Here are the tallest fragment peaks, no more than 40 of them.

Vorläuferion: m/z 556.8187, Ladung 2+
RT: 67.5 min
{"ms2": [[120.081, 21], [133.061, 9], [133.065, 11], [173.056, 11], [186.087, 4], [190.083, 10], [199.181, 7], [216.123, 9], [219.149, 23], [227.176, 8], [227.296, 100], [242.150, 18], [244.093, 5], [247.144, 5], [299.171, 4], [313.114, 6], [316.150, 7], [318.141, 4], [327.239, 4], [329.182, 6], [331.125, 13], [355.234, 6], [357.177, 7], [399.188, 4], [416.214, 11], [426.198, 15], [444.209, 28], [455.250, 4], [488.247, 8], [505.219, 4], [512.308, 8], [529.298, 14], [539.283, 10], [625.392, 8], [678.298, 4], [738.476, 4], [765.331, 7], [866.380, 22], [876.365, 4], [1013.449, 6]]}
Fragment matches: 133.061 (y1+) | 173.056 (y2-NH3+) | 190.083 (y2+) | 199.181 (a2+) | 227.176 (b2+) | 318.141 (y3+) | 488.247 (y5+) | 625.392 (b6+) | 738.476 (b7+)
Possible peptides:
1) ILIEGVLGQGN, 90%
Mods: none | Calculated monoisotopic mass: 1111.6237 Da | Share of listed intensity explained: 15% | Backbone bonds with an ion: 6 of 10 | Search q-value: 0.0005 | Measured neutral mass: 1111.623 Da | Termini: one end was not made by the enzyme | Stretches of unproven order: I3-V6

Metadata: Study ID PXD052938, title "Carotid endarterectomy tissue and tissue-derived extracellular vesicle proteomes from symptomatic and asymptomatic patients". Derived from Homo sapiens. Protease for the digest: trypsin. The instrument was Orbitrap Exploris 480, and the fragmentation method was HCD.